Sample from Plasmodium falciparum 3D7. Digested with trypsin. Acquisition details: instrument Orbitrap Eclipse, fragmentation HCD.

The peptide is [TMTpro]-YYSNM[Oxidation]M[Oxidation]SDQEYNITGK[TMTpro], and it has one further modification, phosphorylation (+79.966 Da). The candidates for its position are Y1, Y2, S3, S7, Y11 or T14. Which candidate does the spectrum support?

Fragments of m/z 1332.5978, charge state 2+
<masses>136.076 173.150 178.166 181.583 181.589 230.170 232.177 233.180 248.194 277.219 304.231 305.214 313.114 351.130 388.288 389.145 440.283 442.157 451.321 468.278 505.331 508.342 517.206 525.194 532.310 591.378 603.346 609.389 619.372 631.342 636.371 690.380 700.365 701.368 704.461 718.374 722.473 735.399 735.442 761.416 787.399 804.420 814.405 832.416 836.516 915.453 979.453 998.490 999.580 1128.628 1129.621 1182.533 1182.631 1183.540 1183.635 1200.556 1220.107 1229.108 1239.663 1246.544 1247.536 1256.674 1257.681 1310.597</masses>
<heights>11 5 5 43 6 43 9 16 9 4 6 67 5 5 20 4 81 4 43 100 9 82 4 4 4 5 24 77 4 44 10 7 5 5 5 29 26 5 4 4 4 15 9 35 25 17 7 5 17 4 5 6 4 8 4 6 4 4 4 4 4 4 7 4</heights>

Site: S7. Peptide: [TMTpro]-YYSNM[Oxidation]M[Oxidation]S[Phospho]DQEYNITGK[TMTpro]. b(3) at 718.374, b(4) at 832.416 and b(5) at 979.453 will fit S7 but will not fit S3. The site that agrees with y(6) at 999.580, y(7) at 1128.628 and y(8) at 1256.674 is S7 and not Y11. The fragment evidence, b(2) at 631.342, b(3) at 718.374 and b(4) at 832.416, agrees with S7 but not with Y2.

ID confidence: near certain
Annotation:
136.076  immonium Y
305.214  tag ion
440.283  a(1)
451.321  y(1)
468.278  b(1)
508.342  y(2)
591.378  y(3)-H2O
603.346  a(2)
609.389  y(3)
631.342  b(2)
690.380  a(3)
700.365  b(3)-H2O
704.461  y(4)-H2O
718.374  b(3)
722.473  y(4)
804.420  a(4)
814.405  b(4)-H2O
832.416  b(4)
836.516  y(5)
915.453  b(5)-CH4SO
979.453  b(5)
999.580  y(6)
1128.628  y(7)
1239.663  y(8)-NH3
1256.674  y(8)